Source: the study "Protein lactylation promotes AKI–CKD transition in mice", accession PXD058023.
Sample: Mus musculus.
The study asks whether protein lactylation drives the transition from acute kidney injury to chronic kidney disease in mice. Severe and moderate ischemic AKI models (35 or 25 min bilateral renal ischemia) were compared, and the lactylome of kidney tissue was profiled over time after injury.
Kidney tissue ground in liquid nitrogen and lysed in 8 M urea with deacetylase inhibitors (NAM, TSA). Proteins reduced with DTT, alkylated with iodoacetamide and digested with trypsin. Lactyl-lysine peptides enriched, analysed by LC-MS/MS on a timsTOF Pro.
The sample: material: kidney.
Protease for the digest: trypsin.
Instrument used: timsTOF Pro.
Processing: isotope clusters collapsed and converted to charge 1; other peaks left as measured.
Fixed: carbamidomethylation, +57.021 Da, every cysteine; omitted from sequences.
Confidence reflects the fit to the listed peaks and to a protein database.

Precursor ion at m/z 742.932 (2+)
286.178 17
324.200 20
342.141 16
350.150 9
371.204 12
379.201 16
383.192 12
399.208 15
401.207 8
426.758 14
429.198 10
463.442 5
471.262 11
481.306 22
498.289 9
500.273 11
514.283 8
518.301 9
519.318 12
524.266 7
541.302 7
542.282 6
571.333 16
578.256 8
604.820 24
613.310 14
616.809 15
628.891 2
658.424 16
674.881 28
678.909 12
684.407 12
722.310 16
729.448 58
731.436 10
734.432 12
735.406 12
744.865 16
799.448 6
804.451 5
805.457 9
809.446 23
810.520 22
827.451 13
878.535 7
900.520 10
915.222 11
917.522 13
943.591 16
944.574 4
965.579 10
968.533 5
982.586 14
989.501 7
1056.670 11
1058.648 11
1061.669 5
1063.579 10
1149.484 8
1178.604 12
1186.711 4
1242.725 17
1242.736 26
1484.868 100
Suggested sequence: EIGELK(hib)ALVEGIK
Match confidence: 0.40
Annotation:
401.21 a4
429.20 b4
524.27 b5-H2O
542.28 b5
604.82 b11-NH3++
658.42 y6
729.45 y7
734.43 p-NH3++
809.45 b7-H2O
827.45 b7
943.59 y8
1056.67 y9
1242.74 y11
1484.87 p